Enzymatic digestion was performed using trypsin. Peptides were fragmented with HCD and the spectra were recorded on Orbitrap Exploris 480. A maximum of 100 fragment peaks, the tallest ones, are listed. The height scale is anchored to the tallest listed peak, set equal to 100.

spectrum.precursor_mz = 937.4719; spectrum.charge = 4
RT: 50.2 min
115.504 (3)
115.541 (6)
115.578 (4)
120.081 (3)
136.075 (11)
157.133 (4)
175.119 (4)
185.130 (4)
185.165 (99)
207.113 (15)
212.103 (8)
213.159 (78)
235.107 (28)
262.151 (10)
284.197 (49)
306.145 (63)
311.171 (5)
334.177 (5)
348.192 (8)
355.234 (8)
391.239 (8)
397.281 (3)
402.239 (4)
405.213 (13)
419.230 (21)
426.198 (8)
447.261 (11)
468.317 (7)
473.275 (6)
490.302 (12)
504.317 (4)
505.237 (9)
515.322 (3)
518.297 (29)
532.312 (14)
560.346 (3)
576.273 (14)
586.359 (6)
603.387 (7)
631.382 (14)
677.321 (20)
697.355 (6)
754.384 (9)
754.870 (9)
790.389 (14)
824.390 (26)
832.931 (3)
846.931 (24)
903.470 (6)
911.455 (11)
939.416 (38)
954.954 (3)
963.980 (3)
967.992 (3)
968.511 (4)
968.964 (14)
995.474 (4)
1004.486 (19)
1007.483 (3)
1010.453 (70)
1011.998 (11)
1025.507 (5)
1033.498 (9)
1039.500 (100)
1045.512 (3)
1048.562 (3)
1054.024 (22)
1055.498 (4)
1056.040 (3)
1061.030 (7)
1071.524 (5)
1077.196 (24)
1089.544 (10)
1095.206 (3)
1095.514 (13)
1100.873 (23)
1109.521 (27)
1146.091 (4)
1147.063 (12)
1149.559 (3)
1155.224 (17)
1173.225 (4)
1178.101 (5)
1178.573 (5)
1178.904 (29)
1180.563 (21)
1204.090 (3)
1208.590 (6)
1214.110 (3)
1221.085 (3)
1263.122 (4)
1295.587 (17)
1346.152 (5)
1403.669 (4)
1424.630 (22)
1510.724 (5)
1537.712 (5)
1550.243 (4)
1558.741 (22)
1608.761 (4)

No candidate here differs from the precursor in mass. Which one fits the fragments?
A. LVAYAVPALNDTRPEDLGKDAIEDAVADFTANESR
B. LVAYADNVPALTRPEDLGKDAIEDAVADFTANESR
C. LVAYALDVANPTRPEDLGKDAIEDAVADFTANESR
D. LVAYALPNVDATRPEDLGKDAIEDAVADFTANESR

D - LVAYALPNVDATRPEDLGKDAIEDAVADFTANESR. Matched ions (b and y): 23 for A, 23 for B, 26 for C and 28 for D.

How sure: secure
Fragment matches:
120.081: imm. F
136.075: imm. Y
157.133: int AL-CO
175.119: y1
185.130: int AL
185.165: a2
207.113: int AY-CO
212.103: int PN
213.159: b2
235.107: int AY
262.151: y2
284.197: b3
306.145: int AYA
311.171: int PNV
334.177: int VAY
348.192: int YAL
405.213: int VAYA
419.230: int AYAL
426.198: int PNVD
447.261: b4
490.302: a5
505.237: y4
518.297: b5
576.273: y5
603.387: a6
631.382: b6
677.321: y6
824.390: y7
939.416: y8
954.954: y18++
1010.453: y9
1039.500: y29+++
1077.196: y30+++
1100.873: y31+++
1109.521: y10
1155.224: y32+++
1178.904: y33+++
1180.563: y11
1295.587: y12
1346.152: y25++
1403.669: y26++
1424.630: y13
1537.712: y14
1558.741: y29++
1608.761: y15